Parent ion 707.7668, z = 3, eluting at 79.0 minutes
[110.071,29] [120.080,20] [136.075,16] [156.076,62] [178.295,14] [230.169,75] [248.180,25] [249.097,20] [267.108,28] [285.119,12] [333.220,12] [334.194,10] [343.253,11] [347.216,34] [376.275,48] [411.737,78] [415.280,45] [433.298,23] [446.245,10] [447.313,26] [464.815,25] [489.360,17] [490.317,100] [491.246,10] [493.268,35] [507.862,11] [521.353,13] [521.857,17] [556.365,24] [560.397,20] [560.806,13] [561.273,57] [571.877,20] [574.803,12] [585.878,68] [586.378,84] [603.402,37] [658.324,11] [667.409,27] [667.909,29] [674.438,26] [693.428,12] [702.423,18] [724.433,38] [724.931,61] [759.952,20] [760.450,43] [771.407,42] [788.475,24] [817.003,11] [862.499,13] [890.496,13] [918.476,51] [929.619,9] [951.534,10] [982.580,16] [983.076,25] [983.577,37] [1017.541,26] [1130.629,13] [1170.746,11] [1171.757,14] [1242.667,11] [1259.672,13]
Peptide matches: {"[TMT6plex]-LK[TMT6plex]EVLEYNALGGK[TMT6plex]": "80%", "[TMT6plex]-LK[TMT6plex]EVLEYNAIGGK[TMT6plex]": "15%"}
Precursor neutral mass: 2120.279 Da
Fragment ions (top candidate): Imm-Y 136.075; intact tag 230.169; b_1 343.253; y_1 376.275; b_3++ 415.280; y_2 433.298; b_4++ 464.815; y_3 490.317; b_5++ 521.353; b_5++ isotope 521.857; b_6++ 585.878; y_4-NH3 586.378; y_4 603.402; b_7++ 667.409; b_7++ isotope 667.909; y_5 674.438; b_8++ 724.433; b_8++ isotope 724.931; b_9++ 759.952; y_6 788.475; b_6 1170.746; b_6 isotope 1171.757
Further peaks fit a co-eluting peptide: [TMT6plex]-VNIHEYYLGNMLAK[TMT6plex], charge 3, m/z 708.39; its peaks: y_2 447.313; b_3 556.365; y_3 560.397; b_4 693.428; y_6 862.499

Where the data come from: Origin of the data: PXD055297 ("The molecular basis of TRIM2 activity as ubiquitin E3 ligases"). Organisms in this study: Homo sapiens and Mus musculus. The protease used was trypsin. Ion dissociation was performed by HCD.